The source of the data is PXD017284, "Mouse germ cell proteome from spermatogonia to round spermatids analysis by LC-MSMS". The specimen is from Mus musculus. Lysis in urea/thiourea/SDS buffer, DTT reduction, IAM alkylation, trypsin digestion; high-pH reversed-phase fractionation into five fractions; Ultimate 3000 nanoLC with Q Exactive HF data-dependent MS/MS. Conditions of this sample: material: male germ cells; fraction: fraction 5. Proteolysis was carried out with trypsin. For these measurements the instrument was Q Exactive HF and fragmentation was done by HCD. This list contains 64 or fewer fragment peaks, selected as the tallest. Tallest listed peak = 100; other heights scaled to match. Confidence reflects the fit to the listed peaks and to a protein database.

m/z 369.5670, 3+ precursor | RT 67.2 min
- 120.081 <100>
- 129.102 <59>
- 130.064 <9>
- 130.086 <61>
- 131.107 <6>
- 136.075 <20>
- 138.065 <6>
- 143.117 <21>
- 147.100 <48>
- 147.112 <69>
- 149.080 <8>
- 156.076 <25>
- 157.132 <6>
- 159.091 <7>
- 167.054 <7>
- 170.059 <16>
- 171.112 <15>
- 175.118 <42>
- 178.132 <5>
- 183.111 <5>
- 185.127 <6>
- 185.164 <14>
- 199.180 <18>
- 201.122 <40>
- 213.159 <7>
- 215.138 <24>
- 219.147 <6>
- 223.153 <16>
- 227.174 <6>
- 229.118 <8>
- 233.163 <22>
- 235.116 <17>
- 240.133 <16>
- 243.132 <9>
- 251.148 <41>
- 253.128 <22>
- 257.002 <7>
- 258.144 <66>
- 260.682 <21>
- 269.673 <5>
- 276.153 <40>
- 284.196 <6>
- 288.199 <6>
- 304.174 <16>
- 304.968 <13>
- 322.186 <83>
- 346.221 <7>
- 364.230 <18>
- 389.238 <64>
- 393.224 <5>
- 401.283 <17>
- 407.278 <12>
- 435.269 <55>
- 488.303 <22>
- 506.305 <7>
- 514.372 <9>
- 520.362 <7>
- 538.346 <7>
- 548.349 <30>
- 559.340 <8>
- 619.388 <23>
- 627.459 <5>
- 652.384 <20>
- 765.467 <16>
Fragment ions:
147.11  y_1
276.15  y_2
389.24  y_3
488.30  y_4
559.34  y_5
185.13  b_2
322.19  b_3
435.27  b_4
548.35  b_5
619.39  b_6
129.10  y_1-H2O
130.09  y_1-NH3
258.14  y_2-H2O
130.06  y_2-NH3^2+
304.17  b_3-H2O
157.13  a_2
143.12  internal AV-CO
171.11  internal AV
185.16  internal VL-CO
199.18  internal LL-CO
213.16  internal VL
215.14  internal LE-CO
223.15  internal LH-CO
227.17  internal LL
243.13  internal LE
251.15  internal LH
284.20  internal LAV
364.23  internal LHL
Proposed peptides:
1. ALHLLAVLEK (confidence 99%)
Calculated monoisotopic mass: 1105.6859 Da | Precursor error: -6.1 ppm | Intensity explained: 58% | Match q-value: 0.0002 | Protein match: CCR4-NOT transcription complex subunit 10 (Cnot10, Q8BH15) | Organism: Mus musculus | Residues whose order the peaks leave open: A1-L2